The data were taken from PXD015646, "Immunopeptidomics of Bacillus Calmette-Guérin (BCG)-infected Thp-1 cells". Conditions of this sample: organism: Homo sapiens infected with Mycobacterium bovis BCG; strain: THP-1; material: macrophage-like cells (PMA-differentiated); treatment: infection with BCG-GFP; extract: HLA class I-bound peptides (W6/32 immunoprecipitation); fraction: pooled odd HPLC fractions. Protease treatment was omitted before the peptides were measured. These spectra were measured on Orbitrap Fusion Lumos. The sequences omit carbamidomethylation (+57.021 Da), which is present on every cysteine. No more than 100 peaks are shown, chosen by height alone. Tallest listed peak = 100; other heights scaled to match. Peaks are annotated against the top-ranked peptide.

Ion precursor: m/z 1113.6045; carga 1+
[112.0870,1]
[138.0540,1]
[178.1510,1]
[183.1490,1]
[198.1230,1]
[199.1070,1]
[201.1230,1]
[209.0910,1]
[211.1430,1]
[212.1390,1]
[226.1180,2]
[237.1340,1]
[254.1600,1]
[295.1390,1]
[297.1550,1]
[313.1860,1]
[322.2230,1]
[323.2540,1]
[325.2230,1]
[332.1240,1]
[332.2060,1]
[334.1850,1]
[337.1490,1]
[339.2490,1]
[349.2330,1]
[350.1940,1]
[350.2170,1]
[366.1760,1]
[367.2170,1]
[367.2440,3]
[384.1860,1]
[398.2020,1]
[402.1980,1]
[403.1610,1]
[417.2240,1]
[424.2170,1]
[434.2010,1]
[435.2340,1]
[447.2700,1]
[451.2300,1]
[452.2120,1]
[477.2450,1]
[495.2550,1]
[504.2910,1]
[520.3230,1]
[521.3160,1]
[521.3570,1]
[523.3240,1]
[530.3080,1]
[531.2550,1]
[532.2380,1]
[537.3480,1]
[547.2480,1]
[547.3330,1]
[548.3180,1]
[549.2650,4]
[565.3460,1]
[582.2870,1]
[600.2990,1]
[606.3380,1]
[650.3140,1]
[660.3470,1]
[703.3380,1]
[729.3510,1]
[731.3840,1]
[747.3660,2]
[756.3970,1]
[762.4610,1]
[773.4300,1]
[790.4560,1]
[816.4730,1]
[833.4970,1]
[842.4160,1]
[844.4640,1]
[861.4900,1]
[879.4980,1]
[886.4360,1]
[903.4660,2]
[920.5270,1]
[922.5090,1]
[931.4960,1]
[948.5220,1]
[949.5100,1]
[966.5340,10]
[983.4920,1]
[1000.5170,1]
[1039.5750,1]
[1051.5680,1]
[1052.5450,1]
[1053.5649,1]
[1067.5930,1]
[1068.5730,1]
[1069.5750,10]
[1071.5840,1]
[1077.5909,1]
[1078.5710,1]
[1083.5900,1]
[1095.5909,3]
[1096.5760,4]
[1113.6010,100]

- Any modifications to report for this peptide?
  No reportable modification.

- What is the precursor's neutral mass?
  Neutral mass = 1 × (m/z − 1.00728) = 1112.597 Da.

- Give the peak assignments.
  452.2120: y4; 549.2650: y5; 650.3140: y6; 747.3660: y7; 903.4660: y8; 1000.5170: y9; 211.1430: b2; 367.2440: b3; 565.3460: b5; 790.4560: b7; 861.4900: b8; 948.5220: b9; 434.2010: y4-H2O; 531.2550: y5-H2O; 532.2380: y5-NH3; 729.3510: y7-H2O; 886.4360: y8-NH3; 983.4920: y9-NH3; 547.3330: b5-H2O; 548.3180: b5-NH3; 773.4300: b7-NH3; 844.4640: b8-NH3; 931.4960: b9-NH3; 183.1490: a2; 339.2490: a3; 537.3480: a5; 762.4610: a7; 833.4970: a8; 920.5270: a9; 1095.5909: prec-H2O; 1096.5760: prec-NH3; 1113.6010: prec; 297.1550: PQA internal; 384.1860: PQAS internal; 398.2020: TPQA internal; 424.2170: PTPQ internal; 495.2550: PTPQA internal; 582.2870: PTPQAS internal; 112.0870: immonium R-NH3

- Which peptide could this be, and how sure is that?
  1. LPRPTPQASF (confidence 99%)

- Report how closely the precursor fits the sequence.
  The computed m/z is 1113.6051; the error is therefore -0.6 ppm.

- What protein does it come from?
  Disabled homolog 2 (DAB2, P98082, Homo sapiens), residues 265 to 274.

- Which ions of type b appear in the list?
  b2, b3, b5, b7, b8 and b9.